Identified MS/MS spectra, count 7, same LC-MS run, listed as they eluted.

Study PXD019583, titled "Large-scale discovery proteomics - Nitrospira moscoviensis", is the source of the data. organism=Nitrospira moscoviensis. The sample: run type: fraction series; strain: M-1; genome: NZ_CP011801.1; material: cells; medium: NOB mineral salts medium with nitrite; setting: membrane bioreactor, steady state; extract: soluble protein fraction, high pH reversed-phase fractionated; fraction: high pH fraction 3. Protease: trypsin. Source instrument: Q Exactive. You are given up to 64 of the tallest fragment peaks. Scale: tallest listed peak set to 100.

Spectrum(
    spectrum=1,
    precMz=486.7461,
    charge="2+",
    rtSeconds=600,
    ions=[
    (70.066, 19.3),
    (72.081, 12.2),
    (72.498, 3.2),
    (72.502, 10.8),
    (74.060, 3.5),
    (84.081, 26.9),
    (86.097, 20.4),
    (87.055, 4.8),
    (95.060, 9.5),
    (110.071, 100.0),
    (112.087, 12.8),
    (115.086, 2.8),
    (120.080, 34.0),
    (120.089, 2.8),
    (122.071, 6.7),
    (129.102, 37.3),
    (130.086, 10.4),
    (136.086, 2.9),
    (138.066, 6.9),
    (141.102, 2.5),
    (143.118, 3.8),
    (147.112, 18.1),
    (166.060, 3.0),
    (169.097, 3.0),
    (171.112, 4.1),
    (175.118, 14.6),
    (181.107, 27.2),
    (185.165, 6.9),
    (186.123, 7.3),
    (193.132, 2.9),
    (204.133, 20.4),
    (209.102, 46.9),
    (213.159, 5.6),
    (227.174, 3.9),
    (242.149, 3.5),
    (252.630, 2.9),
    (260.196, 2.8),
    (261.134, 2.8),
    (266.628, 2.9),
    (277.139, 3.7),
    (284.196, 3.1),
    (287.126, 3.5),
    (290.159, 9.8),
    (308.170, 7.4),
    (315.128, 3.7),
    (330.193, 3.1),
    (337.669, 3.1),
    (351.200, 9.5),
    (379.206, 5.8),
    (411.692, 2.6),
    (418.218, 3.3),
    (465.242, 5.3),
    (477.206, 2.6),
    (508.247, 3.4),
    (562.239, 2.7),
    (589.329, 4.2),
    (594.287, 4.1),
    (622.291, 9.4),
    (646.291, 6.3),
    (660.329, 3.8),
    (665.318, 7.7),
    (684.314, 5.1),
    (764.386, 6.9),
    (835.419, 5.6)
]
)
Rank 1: HAVAENFGK [firm]
Identified fragments: 72.081 -> immonium V, 84.081 -> immonium K-NH3, 87.055 -> immonium N, 110.071 -> immonium H, 120.080 -> immonium F, 129.102 -> y1-H2O, 130.086 -> y1-NH3, 143.118 -> internal AV-CO, 147.112 -> y1, 171.112 -> internal AV, 181.107 -> a2, 186.123 -> y2-H2O, 204.133 -> y2, 209.102 -> b2, 242.149 -> internal AVA, 290.159 -> b3-H2O, 308.170 -> b3, 315.128 -> internal AEN, 351.200 -> y3, 379.206 -> b4, 418.218 -> y8^2, 465.242 -> y4, 508.247 -> b5, 594.287 -> y5, 622.291 -> b6, 665.318 -> y6, 764.386 -> y7, 835.419 -> y8

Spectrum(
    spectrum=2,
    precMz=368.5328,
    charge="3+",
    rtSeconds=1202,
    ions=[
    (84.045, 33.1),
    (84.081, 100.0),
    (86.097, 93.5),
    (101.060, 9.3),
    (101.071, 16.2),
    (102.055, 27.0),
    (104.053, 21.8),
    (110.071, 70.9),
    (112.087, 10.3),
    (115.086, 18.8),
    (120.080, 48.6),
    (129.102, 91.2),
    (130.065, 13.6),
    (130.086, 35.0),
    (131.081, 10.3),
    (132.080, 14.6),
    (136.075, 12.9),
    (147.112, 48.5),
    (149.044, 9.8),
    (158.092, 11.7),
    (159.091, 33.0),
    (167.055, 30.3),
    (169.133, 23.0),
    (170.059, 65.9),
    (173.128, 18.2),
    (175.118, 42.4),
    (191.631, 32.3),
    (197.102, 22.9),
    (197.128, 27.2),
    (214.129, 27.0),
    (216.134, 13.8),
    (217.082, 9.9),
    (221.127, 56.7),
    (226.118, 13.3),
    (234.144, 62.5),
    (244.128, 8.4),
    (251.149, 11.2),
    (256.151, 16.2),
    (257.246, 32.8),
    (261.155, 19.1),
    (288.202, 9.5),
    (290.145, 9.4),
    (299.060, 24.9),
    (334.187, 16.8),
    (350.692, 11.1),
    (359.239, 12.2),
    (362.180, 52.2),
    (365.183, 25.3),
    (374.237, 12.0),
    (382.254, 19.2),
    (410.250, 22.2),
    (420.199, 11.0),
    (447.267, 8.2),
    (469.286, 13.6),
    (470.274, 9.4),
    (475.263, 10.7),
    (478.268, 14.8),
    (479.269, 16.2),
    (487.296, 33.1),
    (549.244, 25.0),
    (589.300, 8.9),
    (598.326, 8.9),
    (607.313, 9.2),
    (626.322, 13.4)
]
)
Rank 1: GRPVSELMSK [firm]
Identified fragments: 84.045 -> immonium E-H2O, 84.081 -> immonium K-NH3, 86.097 -> immonium L/I, 102.055 -> immonium E, 104.053 -> immonium M, 112.087 -> immonium R-NH3, 129.102 -> y1-H2O, 130.086 -> y1-NH3, 147.112 -> y1, 197.102 -> b2-NH3, 214.129 -> b2, 216.134 -> y2-H2O, 234.144 -> y2, 365.183 -> y3, 382.254 -> a4, 410.250 -> b4, 478.268 -> y4, 479.269 -> b5-H2O, 589.300 -> y5-H2O, 598.326 -> a6, 607.313 -> y5, 626.322 -> b6

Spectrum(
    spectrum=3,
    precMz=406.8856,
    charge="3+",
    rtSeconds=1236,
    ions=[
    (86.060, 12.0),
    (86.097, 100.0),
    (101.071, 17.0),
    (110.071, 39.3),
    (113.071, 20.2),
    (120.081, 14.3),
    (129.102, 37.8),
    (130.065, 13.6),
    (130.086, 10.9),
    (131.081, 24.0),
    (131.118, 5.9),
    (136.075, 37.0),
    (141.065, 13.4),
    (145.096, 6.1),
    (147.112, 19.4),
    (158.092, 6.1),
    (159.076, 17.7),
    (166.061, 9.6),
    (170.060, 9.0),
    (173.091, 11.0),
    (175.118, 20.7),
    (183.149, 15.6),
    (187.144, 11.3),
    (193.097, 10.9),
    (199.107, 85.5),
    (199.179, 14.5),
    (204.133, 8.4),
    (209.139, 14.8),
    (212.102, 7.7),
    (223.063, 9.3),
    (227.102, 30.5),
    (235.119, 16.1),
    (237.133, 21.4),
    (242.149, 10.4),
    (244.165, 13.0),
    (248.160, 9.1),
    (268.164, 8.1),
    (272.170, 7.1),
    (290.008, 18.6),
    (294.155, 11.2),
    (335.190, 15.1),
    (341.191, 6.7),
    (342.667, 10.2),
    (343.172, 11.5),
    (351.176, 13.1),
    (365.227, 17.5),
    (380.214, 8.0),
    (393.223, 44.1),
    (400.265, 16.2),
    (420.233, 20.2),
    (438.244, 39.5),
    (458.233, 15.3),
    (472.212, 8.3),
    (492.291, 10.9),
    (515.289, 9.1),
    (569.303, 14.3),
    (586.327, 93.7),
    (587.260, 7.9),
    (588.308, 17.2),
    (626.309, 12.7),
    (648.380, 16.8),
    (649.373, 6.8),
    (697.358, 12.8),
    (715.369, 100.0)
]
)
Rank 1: HVGVVTGYASTK [firm]
Identified fragments: 110.071 -> immonium H, 129.102 -> y1-H2O, 130.086 -> y1-NH3, 136.075 -> immonium Y, 147.112 -> y1, 209.139 -> a2, 237.133 -> b2, 248.160 -> y2, 294.155 -> b3, 335.190 -> y3, 365.227 -> a4, 393.223 -> b4, 492.291 -> b5, 626.309 -> y6

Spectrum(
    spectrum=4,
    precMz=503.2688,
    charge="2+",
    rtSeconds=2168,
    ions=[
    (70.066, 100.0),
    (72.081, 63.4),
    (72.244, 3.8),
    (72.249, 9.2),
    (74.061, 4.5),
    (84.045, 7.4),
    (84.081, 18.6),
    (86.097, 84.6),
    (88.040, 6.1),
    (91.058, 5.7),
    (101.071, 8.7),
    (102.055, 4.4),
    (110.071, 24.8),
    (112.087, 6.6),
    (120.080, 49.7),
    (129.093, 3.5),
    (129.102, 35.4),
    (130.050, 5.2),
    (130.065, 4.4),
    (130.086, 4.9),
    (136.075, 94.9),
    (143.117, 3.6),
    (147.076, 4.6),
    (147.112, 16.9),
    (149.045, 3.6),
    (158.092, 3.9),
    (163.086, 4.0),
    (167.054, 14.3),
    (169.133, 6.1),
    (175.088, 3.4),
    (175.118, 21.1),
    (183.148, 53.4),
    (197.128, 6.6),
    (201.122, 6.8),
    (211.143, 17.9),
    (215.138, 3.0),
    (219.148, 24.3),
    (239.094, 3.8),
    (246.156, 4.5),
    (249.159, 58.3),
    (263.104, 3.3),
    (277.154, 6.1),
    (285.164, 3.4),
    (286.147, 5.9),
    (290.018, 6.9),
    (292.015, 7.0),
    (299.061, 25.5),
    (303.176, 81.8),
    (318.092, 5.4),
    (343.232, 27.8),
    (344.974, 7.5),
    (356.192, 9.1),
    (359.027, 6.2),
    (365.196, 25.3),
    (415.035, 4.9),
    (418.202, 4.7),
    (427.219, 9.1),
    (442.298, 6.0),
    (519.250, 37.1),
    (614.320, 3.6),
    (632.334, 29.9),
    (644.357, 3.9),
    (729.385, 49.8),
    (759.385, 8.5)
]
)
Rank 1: LYPLTDQR [firm]
Identified fragments: 70.066 -> immonium P, 74.061 -> immonium T, 84.045 -> immonium Q-NH3, 86.097 -> immonium L/I, 88.040 -> immonium D, 101.071 -> immonium Q, 112.087 -> immonium R-NH3, 136.075 -> immonium Y, 158.092 -> y1-NH3, 175.118 -> y1, 183.148 -> internal PL-CO, 197.128 -> internal LT-H2O, 211.143 -> internal PL, 215.138 -> internal LT, 249.159 -> a2, 277.154 -> b2, 285.164 -> y2-H2O, 286.147 -> y2-NH3, 303.176 -> y2, 356.192 -> b3-H2O, 365.196 -> y6^2, 418.202 -> y3, 427.219 -> internal PLTD, 519.250 -> y4, 614.320 -> y5-H2O, 632.334 -> y5, 729.385 -> y6
Looks chimeric with: VFDSDVPVK [z=2] - 147.112 -> y1, 343.232 -> y3, 442.298 -> y4, 644.357 -> y6, 759.385 -> y7

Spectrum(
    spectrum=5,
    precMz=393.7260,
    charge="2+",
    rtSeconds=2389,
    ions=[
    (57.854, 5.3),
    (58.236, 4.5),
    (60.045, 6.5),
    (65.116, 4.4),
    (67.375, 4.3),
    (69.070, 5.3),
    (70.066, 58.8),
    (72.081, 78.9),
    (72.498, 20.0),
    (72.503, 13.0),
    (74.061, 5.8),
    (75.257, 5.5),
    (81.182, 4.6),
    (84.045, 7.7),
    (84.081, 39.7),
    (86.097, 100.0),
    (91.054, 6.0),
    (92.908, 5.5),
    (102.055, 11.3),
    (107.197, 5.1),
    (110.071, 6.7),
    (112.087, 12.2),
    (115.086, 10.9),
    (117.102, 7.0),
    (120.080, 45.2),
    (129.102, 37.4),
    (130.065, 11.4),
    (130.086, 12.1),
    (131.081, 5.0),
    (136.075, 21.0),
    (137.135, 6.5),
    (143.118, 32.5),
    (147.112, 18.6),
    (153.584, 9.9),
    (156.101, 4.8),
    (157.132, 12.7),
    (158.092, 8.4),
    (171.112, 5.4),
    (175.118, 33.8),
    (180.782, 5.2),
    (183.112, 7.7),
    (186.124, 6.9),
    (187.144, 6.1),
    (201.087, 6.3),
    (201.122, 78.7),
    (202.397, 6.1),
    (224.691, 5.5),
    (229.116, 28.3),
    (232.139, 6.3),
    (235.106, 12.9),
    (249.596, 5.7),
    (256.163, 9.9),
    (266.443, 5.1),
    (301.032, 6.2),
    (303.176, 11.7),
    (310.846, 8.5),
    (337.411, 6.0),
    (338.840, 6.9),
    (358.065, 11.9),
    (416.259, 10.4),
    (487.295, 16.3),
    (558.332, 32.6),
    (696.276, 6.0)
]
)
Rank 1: DLAALAGR [firm]
Identified fragments: 86.097 -> immonium L/I, 112.087 -> immonium R-NH3, 158.092 -> y1-NH3, 175.118 -> y1, 201.122 -> a2, 229.116 -> b2, 232.139 -> y2, 256.163 -> internal LAA, 303.176 -> y3, 416.259 -> y4, 487.295 -> y5, 558.332 -> y6

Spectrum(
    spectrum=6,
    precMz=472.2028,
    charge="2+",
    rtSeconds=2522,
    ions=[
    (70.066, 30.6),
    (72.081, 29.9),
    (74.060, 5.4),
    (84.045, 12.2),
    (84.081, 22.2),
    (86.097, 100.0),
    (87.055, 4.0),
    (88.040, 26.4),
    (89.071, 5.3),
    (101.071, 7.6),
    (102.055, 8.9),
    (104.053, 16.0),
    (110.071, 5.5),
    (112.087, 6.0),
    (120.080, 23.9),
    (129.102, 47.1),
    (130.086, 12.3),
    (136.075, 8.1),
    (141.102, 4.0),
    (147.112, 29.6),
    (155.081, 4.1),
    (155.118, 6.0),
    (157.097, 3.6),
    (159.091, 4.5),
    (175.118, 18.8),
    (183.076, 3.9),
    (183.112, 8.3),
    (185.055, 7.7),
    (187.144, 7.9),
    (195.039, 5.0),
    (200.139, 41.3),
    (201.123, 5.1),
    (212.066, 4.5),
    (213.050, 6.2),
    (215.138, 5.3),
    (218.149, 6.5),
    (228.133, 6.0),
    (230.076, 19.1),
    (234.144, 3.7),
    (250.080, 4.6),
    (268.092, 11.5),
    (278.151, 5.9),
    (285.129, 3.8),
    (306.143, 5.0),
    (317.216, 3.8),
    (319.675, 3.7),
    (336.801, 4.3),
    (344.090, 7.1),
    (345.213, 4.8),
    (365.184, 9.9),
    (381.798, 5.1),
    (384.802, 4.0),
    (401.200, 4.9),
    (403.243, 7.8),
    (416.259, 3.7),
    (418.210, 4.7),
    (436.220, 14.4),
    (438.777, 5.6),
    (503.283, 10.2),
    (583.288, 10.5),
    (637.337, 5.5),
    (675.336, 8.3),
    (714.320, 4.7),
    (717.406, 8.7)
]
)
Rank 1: DNMFASMK [firm]
Identified fragments: 84.081 -> immonium K-NH3, 87.055 -> immonium N, 88.040 -> a1, 104.053 -> immonium M, 120.080 -> immonium F, 129.102 -> y1-H2O, 130.086 -> y1-NH3, 147.112 -> y1, 212.066 -> b2-H2O, 213.050 -> b2-NH3, 230.076 -> b2, 278.151 -> y2, 306.143 -> internal FAS, 344.090 -> b3-NH3, 365.184 -> y3, 418.210 -> y4-H2O, 436.220 -> y4, 583.288 -> y5, 714.320 -> y6

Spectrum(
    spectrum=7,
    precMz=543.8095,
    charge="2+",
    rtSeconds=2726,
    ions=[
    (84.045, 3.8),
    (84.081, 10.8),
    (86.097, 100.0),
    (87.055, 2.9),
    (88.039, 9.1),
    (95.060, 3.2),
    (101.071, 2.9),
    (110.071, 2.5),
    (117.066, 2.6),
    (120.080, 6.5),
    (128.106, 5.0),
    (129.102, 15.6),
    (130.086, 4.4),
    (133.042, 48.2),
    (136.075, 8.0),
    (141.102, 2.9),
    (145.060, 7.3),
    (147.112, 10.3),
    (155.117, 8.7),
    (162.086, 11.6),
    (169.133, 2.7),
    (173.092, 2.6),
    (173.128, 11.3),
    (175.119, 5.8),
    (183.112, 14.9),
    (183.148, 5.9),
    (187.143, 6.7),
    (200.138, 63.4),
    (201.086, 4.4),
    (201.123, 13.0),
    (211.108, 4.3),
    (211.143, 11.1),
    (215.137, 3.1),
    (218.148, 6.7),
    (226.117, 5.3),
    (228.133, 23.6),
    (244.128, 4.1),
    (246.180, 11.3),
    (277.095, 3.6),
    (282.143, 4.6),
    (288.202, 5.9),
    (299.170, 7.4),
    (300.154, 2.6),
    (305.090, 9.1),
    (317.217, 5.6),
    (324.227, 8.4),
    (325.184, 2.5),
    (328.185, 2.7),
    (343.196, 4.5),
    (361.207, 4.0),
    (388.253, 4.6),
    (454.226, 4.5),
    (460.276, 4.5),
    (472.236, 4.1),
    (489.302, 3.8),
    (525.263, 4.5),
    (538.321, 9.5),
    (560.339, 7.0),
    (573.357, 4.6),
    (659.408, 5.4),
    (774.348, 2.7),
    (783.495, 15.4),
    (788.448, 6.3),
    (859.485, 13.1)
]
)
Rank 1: NLAEVATAVAK [firm]
Identified fragments: 84.045 -> immonium E-H2O, 84.081 -> immonium K-NH3, 86.097 -> immonium L/I, 87.055 -> a1, 129.102 -> y1-H2O, 130.086 -> y1-NH3, 147.112 -> y1, 173.092 -> internal AT, 200.138 -> a2, 201.086 -> internal AE, 201.123 -> y2-NH3, 211.108 -> b2-NH3, 218.148 -> y2, 226.117 -> internal ATA-H2O, 228.133 -> b2, 244.128 -> internal ATA, 282.143 -> b3-NH3, 299.170 -> b3, 300.154 -> internal AEV, 317.217 -> y3, 343.196 -> internal VATA, 388.253 -> y4, 489.302 -> y5, 560.339 -> y6, 659.408 -> y7, 788.448 -> y8, 859.485 -> y9